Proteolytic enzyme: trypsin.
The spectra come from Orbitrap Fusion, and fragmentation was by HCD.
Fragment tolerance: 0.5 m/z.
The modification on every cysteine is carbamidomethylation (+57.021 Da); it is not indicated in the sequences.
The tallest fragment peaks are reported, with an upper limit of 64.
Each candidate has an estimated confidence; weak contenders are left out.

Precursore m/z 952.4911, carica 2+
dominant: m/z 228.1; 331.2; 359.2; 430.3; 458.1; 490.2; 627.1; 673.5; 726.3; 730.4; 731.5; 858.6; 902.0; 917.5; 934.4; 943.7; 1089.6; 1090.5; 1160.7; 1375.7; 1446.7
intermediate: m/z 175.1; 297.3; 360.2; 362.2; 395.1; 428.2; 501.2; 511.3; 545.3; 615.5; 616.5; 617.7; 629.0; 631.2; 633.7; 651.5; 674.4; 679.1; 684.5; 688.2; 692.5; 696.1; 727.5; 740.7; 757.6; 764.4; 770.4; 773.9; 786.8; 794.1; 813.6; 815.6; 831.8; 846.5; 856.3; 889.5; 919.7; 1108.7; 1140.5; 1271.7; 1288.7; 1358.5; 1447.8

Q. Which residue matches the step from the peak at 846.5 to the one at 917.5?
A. That is a gap of 71.0, so it matches alanine (A) (residue mass 71.0).

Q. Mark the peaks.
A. 362.2 is y4, 490.2 is y5 +K, 674.4 is y7 +AI, 731.5 is y8 +G, 846.5 is y9 +D, 917.5 is y10 +A, 1089.6 is y12 +GD, 545.3 is y12 2+, 1160.7 is y13 +A, 1288.7 is y14 +Q, 1375.7 is y15 +S, 1446.7 is y16 +A, 858.6 is y19 2+ +GLV, 902.0 is y20 2+ +S, 359.2 is b4, 458.1 is b5 +V, 815.6 is b9, 228.1 is b3-H2O, 511.3 is b6-H2O, 331.2 is a4, 430.3 is a5, 943.7 is parent-H2O 2+, 1090.5 is y12 isotope, 1447.8 is y16 isotope

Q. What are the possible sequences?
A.
#1 TSGLVASQAGDADGAIKGSAK: 99%